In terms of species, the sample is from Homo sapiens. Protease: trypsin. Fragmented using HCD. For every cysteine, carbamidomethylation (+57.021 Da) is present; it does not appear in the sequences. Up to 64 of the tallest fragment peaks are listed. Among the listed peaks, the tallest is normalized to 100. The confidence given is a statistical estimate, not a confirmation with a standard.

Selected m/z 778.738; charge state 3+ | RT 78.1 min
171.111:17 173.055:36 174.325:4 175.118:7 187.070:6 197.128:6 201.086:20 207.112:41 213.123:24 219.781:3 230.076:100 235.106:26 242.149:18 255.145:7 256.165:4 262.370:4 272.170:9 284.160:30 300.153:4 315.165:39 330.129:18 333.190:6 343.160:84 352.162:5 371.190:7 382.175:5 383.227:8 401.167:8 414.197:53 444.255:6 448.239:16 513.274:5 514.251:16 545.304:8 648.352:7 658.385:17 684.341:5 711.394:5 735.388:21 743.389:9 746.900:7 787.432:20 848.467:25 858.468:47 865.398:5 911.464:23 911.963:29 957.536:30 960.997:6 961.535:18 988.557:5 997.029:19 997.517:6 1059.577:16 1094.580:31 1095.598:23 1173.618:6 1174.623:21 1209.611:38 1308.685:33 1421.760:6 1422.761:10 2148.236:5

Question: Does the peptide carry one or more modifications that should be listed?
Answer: Yes. What should be reported: carbamylation on the N-terminus.

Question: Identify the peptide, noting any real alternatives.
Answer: [Carbamyl]-EGLAVAEEALVDHVAELTATPR
Certainty: 99%
Lower-ranked matches: -

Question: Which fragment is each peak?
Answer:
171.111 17 internal-GL
173.055 36 b1
174.325 4 ?
175.118 7 y1
187.070 6 ?
197.128 6 ?
201.086 20 internal-AE
207.112 41 ?
213.123 24 ?
219.781 3 ?
230.076 100 b2
235.106 26 ?
242.149 18 internal-GLA
255.145 7 y2-NH3
256.165 4 ?
262.370 4 ?
272.170 9 y2
284.160 30 ?
300.153 4 internal-VAE
315.165 39 a3
330.129 18 internal-AEE
333.190 6 ?
343.160 84 b3
352.162 5 internal-VDH
371.190 7 internal-AVAE
382.175 5 ?
383.227 8 ?
401.167 8 internal-AEEA
414.197 53 b4
444.255 6 y4
448.239 16 ?
513.274 5 b5
514.251 16 ?
545.304 8 y5
648.352 7 ?
658.385 17 y6
684.341 5 ?
711.394 5 y13++
735.388 21 ?
743.389 9 ?
746.900 7 y14++
787.432 20 y7
848.467 25 ?
858.468 47 y8
865.398 5 ?
911.464 23 y17++
911.963 29 y17++ iso1
957.536 30 y9
960.997 6 y18++
961.535 18 ?
988.557 5 ?
997.029 19 ?
997.517 6 ?
1059.577 16 ?
1094.580 31 y10
1095.598 23 ?
1173.618 6 ?
1174.623 21 ?
1209.611 38 y11
1308.685 33 y12
1421.760 6 y13
1422.761 10 y13 iso1
2148.236 5 ?